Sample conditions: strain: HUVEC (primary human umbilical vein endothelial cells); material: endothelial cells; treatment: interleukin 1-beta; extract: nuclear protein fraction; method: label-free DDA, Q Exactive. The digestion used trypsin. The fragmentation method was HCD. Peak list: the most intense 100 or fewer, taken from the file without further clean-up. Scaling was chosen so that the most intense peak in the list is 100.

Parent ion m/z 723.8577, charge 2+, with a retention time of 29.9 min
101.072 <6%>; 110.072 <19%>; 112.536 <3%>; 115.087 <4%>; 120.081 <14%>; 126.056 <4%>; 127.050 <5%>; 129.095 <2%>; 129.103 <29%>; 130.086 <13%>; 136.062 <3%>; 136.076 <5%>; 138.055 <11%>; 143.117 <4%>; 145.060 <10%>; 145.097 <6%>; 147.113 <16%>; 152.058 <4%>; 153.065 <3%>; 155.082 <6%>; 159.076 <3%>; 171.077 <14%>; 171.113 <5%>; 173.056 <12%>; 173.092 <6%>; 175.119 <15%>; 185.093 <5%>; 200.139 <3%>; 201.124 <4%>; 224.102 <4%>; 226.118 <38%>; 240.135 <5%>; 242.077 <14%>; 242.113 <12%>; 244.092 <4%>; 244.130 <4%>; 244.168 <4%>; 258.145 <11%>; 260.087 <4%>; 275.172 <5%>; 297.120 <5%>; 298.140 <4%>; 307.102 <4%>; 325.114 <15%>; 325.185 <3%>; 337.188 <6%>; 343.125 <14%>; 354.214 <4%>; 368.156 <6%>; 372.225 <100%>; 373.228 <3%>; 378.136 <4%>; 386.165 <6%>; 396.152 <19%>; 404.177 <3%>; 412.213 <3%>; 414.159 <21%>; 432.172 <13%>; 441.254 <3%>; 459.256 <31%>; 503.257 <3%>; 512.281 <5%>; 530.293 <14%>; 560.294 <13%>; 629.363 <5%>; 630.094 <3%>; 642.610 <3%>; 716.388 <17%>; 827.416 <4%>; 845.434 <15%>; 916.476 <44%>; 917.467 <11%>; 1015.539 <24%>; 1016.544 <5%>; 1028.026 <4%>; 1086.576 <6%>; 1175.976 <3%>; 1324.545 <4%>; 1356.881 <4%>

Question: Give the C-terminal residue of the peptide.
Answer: K, lysine.

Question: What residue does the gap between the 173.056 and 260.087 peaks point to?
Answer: The difference is 87.031, which corresponds to serine (S), residue mass 87.032.

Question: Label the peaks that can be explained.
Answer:
| m/z | ion |
|---|---|
| 147.113 | y1 +K |
| 275.172 | y2 +Q |
| 372.225 | y3 +P |
| 459.256 | y4 +S |
| 530.293 | y5 +A |
| 629.363 | y6 +V |
| 716.388 | y7 +S |
| 845.434 | y8 +E |
| 916.476 | y9 +A |
| 1015.539 | y10 +V |
| 1086.576 | y11 +A |
| 173.056 | b2 +N[+0.9840]G |
| 260.087 | b3 +S |
| 432.172 | b5 +TA |
| 129.103 | y1-H2O |
| 130.086 | y1-NH3 |
| 258.145 | y2-NH3 |
| 354.214 | y3-H2O |
| 512.281 | y5-H2O |
| 827.416 | y8-H2O |
| 242.077 | b3-H2O |
| 343.125 | b4-H2O |
| 414.159 | b5-H2O |
| 145.060 | a2 |
| 404.177 | a5 |
| 143.117 | AV-CO internal |
| 145.097 | TA-CO internal |
| 155.082 | TA-H2O internal |
| 159.076 | AS internal |
| 171.113 | AV internal |
| 173.092 | TA internal |
| 185.093 | SP internal |
| 226.118 | PQ internal |
| 101.072 | immonium Q |
| 373.228 | y3 M+1 |
| 1016.544 | y10 M+1 |

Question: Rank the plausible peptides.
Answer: N[+0.9840]GSTAVAESVASPQK (prob. 0.99)

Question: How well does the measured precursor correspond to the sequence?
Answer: The error is +0.7 ppm, given a calculated m/z of 723.8572.

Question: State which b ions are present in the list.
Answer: b2, b3 and b5.

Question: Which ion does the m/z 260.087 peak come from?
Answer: At m/z 260.087: b3, corresponding to the first 3 residues (NGS), charge 1+.